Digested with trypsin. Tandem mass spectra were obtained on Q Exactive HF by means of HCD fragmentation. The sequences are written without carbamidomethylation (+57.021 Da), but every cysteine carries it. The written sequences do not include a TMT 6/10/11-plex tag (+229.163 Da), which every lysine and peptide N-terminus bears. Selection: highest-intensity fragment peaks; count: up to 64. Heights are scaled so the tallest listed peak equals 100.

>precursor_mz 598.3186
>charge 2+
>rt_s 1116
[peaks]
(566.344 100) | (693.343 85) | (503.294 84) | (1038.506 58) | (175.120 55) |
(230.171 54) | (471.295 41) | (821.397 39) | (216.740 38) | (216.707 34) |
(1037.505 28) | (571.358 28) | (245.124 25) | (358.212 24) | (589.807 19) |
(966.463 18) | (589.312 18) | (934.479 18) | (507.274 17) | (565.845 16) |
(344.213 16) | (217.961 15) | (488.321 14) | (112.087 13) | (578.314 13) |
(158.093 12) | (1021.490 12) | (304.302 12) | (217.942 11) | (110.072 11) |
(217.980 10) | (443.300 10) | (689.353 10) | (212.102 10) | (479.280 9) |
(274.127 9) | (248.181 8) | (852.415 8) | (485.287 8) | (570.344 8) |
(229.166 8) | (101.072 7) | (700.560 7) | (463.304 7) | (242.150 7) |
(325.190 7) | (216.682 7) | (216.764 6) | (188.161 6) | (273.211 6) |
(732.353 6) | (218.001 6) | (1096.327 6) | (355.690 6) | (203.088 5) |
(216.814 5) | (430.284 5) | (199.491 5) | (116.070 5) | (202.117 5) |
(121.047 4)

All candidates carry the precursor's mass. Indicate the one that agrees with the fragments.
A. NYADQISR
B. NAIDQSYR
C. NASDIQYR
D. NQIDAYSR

Option A.

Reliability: 0.99
Ion assignments: 101.072 Q immonium, 112.087 R-NH3 immonium, 158.093 y1-NH3, 175.120 y1, 230.171 cleaved tag, 242.150 internal-QI, 245.124 y2-NH3, 344.213 b1, 358.212 y3-NH3, 479.280 a2, 485.287 y4-H2O, 503.294 y4, 507.274 b2, 578.314 b3, 589.312 p-H2O^2, 589.807 p-NH3^2, 689.353 y6, 693.343 b4, 821.397 b5, 852.415 y7, 934.479 b6